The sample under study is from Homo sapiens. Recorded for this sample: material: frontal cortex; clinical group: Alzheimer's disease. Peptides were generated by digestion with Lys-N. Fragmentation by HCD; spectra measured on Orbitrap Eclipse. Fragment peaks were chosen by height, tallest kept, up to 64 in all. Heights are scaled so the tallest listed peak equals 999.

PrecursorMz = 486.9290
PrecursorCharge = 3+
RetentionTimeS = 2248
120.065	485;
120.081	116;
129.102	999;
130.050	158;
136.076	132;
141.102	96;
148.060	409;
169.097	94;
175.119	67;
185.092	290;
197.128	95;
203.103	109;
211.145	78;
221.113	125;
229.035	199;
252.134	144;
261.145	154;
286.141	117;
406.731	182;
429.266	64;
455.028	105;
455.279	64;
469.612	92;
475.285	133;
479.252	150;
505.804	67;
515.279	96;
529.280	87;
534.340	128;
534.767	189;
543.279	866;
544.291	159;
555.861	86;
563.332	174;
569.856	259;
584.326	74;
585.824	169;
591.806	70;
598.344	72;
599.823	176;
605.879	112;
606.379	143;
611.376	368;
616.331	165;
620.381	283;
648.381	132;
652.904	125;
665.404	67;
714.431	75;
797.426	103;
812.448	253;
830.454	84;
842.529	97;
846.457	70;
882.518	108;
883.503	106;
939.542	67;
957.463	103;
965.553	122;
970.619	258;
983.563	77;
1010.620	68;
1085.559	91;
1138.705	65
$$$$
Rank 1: KC(+57.02)LAAREQQILE
Posterior probability: 0.99
Chemical formula: C61H107N19O20S | Calculated monoisotopic mass: 1457.7660 Da | Precursor error: -0.6 ppm | Explained intensity: 25% | Protein: MAP7 domain-containing protein 2 (MAP7D2, Q96T17) | Position in protein: 67-78 | Species: Homo sapiens | Neutral mass: 1457.765 Da
Peak assignments:
- y1, 148.06
- y2, 261.15
- y9^2, 529.28
- y10^2, 585.82
- b5, 544.29
- b8^2, 479.25
- b9, 1085.56
- b9^2, 543.28
- b10^2, 599.82
- y1-18, 130.05
- b9-17^2, 534.77